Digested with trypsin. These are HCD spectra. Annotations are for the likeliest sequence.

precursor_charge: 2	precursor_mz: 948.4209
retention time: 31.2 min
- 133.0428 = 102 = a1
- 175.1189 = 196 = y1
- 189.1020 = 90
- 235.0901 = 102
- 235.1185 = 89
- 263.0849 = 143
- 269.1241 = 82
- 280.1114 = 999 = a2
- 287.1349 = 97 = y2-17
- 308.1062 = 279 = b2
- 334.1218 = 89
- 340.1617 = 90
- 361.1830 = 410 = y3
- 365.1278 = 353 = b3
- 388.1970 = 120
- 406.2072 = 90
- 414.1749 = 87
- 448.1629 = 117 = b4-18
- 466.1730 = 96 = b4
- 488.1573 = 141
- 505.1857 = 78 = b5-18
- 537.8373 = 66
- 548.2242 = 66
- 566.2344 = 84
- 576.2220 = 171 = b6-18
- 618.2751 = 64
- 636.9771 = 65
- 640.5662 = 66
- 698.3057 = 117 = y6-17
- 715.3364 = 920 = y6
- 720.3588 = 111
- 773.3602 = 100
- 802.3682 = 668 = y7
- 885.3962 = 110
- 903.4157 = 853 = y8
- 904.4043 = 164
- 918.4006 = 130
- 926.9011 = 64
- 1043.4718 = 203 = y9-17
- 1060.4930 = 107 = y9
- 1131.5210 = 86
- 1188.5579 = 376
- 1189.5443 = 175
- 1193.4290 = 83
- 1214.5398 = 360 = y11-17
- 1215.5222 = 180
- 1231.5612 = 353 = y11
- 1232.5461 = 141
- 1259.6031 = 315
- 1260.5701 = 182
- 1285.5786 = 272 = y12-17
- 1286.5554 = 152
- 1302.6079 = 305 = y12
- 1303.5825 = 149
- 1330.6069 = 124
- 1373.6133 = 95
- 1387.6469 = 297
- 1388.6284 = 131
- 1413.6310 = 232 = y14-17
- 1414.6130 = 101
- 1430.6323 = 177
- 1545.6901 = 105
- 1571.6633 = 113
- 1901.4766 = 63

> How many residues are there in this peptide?
Length: 18 residues.

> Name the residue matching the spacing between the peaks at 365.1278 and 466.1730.
With a residue mass of 101.0477, threonine (T) matches the gap of 101.0452.

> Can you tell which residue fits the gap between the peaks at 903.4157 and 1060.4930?
Difference 157.0773, in line with arginine (R) with citrullination (residue mass 157.0851).

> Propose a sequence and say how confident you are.
C[+57.0215]FGTGAAGNR[+0.9840]TSPQEGER
Reliability: 90%
Alternative assignments: C[+57.0215]FGTGAAGN[+0.9840]RTSPQEGER [5%]